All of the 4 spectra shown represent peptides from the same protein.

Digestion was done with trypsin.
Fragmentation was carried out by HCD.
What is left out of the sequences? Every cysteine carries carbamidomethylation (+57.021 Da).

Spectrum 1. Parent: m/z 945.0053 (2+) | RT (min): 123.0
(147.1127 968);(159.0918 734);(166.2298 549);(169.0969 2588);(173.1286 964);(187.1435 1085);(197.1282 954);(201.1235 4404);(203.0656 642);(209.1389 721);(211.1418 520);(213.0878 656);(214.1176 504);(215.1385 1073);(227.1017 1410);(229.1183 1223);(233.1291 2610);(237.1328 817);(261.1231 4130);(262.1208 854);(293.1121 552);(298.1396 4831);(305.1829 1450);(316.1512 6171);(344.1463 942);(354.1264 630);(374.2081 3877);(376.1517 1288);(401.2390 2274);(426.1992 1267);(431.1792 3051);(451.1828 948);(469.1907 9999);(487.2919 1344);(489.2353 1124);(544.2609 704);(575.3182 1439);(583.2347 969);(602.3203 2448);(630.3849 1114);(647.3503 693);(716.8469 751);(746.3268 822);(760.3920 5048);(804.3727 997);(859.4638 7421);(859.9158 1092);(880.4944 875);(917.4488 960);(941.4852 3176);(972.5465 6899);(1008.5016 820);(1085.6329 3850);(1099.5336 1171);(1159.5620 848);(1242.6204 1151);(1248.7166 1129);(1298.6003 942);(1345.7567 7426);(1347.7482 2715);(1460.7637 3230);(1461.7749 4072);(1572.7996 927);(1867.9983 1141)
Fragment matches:
mz,ion
147.1127,y1
173.1286,a2
201.1235,b2
203.0656,internal SD
213.0878,internal DP
214.1176,internal VN
229.1183,internal DI
233.1291,internal PY-CO
261.1231,internal PY
298.1396,b3-H2O
305.1829,y3
316.1512,b3
344.1463,internal DID
374.2081,internal PYI
376.1517,internal DPY
431.1792,internal SDID
487.2919,internal PYII
489.2353,internal IDPY
544.2609,b5
575.3182,y6
760.3920,y8
804.3727,b7
859.4638,y9
917.4488,b8
972.5465,y10
1085.6329,y11
1345.7567,y13
1460.7637,y14
1461.7749,y14 iso1
Leading candidate: ISDIDPYIIVNAGNVSAK
Probability correct: 99%

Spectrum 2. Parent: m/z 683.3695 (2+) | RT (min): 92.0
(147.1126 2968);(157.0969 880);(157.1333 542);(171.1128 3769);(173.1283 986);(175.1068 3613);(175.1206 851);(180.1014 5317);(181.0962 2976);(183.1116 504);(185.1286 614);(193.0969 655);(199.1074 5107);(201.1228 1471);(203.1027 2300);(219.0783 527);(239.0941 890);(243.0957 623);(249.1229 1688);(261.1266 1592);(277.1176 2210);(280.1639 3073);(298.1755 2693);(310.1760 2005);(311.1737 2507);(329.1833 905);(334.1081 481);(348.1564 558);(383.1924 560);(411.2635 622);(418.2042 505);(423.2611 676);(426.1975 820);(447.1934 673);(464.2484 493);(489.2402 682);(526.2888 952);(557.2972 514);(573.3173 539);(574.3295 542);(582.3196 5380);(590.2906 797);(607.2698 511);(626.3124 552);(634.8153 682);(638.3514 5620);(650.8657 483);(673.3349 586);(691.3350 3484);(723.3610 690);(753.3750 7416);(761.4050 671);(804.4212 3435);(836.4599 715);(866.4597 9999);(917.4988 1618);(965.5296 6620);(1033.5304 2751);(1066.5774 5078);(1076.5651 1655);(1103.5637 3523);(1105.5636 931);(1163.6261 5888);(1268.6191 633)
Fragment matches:
mz,ion
147.1126,y1
171.1128,internal TP-CO
173.1283,internal TV-CO
175.1068,a2
181.0962,internal TP-H2O
183.1116,internal TV-H2O
199.1074,internal TP
201.1228,internal TV
203.1027,b2
280.1639,internal PTV-H2O
298.1755,internal PTV
310.1760,y2
329.1833,internal GGTL
383.1924,b4-H2O
411.2635,internal PTVL
423.2611,y3
526.2888,internal PTVLD
573.3173,y11-H2O^2+
582.3196,y11^2+
638.3514,y6
753.3750,y7
866.4597,y8
965.5296,y9
1066.5774,y10
1163.6261,y11
Leading candidate: TTPTVLDGGTLYK
Probability correct: 99%

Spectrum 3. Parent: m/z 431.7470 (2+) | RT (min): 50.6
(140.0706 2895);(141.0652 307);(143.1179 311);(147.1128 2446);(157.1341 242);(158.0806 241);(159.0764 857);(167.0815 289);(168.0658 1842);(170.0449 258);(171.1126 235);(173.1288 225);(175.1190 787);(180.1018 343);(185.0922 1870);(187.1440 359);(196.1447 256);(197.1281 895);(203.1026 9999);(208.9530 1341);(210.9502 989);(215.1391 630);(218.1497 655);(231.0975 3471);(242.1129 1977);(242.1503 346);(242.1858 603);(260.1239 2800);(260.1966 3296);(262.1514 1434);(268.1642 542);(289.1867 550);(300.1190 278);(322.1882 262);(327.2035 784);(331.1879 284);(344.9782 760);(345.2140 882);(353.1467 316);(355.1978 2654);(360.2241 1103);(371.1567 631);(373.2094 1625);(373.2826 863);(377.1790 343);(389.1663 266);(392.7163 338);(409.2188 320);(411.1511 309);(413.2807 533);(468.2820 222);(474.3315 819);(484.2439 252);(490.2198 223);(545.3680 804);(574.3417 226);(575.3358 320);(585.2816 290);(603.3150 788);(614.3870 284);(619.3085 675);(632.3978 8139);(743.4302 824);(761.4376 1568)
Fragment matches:
mz,ion
141.0652,internal SA-H2O
147.1128,y1
159.0764,internal SA
187.1440,internal TI-CO
197.1281,internal TI-H2O
203.1026,a2
215.1391,internal TI
231.0975,b2
242.1129,internal SAT-H2O
242.1858,y2-H2O
260.1239,internal SAT
260.1966,y2
300.1190,b3-H2O
371.1567,b4-H2O
373.2094,internal SATI
373.2826,y3
389.1663,b4
474.3315,y4
490.2198,b5
545.3680,y5
585.2816,b6-H2O
614.3870,y6-H2O
632.3978,y6
743.4302,y7-H2O
761.4376,y7
Leading candidate: TESATILK
Probability correct: 99%
Apparently also in the isolation window: LAHSPEEAVAAAK, charge 3, m/z 431.90; its peaks: y2 218.1497, y3 289.1867, b3 322.1882, y4 360.2241, b4 409.2188

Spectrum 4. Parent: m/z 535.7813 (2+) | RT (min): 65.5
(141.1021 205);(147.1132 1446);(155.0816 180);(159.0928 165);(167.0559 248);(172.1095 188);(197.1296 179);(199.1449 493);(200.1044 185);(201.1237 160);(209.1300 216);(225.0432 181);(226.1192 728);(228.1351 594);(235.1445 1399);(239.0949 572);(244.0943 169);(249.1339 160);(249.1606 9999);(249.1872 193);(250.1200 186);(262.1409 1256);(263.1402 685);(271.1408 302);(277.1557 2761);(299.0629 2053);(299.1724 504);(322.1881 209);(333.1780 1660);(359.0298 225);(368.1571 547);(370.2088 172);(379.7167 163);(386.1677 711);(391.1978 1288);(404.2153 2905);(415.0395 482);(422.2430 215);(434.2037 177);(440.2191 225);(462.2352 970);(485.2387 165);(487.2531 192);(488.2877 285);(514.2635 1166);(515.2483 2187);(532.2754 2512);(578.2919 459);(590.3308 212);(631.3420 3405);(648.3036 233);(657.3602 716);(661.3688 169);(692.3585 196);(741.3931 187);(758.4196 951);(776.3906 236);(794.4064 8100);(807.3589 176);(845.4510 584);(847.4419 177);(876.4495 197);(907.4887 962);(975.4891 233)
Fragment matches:
mz,ion
147.1132,y1
172.1095,internal QA-CO
200.1044,internal QA
228.1351,internal VQ
235.1445,internal YV-CO
249.1606,a2
262.1409,y2
263.1402,internal YV
271.1408,internal QAA
277.1557,b2
299.1724,internal VQA
333.1780,y3
370.2088,internal VQAA
386.1677,internal QAAD
391.1978,internal YVQ
404.2153,y4
440.2191,b3
462.2352,internal YVQA
514.2635,y5-H2O
515.2483,y5-NH3
532.2754,y5
631.3420,y6
776.3906,y7-H2O
794.4064,y7
907.4887,y8
Leading candidate: YLYVQAADK
Probability correct: 99%

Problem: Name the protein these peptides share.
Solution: CUB domain-containing protein (Bd1137, Q6MNU6, Bdellovibrio bacteriovorus).